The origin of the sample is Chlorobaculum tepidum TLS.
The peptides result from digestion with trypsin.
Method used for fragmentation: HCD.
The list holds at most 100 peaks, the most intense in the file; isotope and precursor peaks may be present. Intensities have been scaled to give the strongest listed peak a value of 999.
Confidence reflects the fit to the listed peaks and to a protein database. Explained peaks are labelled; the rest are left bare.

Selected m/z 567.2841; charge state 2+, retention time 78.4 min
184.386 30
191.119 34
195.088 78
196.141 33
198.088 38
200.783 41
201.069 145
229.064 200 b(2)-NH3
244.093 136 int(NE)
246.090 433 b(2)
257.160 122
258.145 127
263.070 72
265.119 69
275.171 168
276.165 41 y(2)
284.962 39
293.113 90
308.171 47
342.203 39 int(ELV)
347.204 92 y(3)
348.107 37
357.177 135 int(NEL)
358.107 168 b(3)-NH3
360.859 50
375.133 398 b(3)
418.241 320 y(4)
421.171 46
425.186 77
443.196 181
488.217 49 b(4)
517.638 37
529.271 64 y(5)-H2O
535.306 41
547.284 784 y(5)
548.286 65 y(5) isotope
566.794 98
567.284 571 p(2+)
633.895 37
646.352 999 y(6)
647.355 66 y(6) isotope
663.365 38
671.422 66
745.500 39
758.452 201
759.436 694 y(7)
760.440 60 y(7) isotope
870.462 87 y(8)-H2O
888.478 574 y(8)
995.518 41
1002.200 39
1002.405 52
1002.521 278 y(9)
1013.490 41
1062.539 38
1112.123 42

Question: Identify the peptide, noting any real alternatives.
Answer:
1. MNELVEAATR: 0.99